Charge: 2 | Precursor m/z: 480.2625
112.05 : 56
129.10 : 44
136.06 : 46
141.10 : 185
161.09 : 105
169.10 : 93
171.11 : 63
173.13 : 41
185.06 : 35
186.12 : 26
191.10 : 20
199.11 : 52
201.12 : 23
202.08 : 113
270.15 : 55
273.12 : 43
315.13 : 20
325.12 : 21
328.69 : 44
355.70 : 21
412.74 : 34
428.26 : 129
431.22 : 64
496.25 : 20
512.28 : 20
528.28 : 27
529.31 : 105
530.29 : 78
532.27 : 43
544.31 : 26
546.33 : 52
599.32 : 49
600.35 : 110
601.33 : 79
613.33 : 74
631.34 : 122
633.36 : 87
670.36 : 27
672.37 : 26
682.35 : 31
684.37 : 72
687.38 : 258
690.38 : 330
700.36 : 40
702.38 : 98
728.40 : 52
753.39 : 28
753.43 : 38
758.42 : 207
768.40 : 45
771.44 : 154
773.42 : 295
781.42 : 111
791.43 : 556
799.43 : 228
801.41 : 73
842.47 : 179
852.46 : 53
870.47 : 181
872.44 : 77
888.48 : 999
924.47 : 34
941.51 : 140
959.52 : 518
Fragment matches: {"161.09": "y2+", "546.33": "y6+", "633.36": "y7+", "690.38": "y8+", "791.43": "y9+", "888.48": "y10+", "169.10": "b2+", "270.15": "b3+", "599.32": "b7+", "700.36": "b8+", "799.43": "b9+", "870.47": "b10+", "672.37": "y8-H2O+", "773.42": "y9-H2O+", "682.35": "b8-H2O+", "781.42": "b9-H2O+", "852.46": "b10-H2O+", "141.10": "a2+", "771.44": "a9+", "842.47": "a10+", "959.52": "prec+", "171.11": "int(VA)", "173.13": "int(TV-CO)", "186.12": "int(GK)", "199.11": "int(PT)", "201.12": "int(TV)", "202.08": "int(GSG)", "528.28": "int(PTGSGK)"}
Proposed sequence: APTGSGKTVAA - 99%
Modified residues: none
Elemental formula: C40H70N12O15
Calculated monoisotopic mass: 958.5084 Da
Precursor error: +2.2 ppm
Intensity explained: 66%
Backbone bonds with an ion: 9 of 10
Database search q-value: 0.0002
Source protein: Activating signal cointegrator 1 complex subunit 3 (ASCC3, Q8N3C0)
Protein positions: 1349-1359
Taxon: Homo sapiens
Neutral mass: 958.510 Da
Residues whose order the peaks leave open: G6-K7

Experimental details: Organism: Homo sapiens. Recorded for this sample: material: primary tumor tissue (colon); clinical group: colorectal adenocarcinoma; extract: HLA class I peptides (W6/32 immunoprecipitation). Digestion protocol: none (no protease). Instrument of acquisition: Orbitrap Ascend.